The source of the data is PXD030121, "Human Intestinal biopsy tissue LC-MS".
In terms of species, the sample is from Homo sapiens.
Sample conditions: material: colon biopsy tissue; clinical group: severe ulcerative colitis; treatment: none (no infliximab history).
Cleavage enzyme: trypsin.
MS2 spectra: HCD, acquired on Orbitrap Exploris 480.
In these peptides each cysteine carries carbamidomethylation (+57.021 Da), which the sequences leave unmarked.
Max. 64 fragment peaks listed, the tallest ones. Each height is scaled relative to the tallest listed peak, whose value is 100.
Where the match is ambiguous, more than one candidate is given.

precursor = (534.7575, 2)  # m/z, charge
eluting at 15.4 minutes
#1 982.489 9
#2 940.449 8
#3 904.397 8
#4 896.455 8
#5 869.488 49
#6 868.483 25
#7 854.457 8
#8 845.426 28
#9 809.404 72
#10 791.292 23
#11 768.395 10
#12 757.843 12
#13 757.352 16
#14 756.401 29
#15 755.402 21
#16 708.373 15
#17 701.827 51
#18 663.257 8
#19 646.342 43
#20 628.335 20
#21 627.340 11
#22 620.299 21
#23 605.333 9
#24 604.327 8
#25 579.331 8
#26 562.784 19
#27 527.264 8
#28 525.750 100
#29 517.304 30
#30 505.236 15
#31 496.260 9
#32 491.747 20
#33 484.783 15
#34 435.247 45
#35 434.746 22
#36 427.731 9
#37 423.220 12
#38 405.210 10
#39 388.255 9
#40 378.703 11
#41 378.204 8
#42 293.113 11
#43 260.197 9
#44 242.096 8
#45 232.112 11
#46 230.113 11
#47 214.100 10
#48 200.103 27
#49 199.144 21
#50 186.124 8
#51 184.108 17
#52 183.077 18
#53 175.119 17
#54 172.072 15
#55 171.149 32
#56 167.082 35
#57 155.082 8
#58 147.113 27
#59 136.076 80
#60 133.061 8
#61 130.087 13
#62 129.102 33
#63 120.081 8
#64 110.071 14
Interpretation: QMYEEQIK
Estimated confidence: secure
Formula: C46H73N11O16S; Calculated mass: 1067.4957 Da; Backbone bonds with an ion: 7 of 7
Ions assigned:
mz,ion
129.102,y1-H2O
130.087,y1-NH3
136.076,Y immonium
147.113,y1
232.112,a2
242.096,b2-H2O
260.197,y2
388.255,y3
405.210,y6++
517.304,y4
525.750,p-H2O++
628.335,y5-H2O
646.342,y5
791.292,b6-H2O
809.404,y6
904.397,b7-H2O
940.449,y7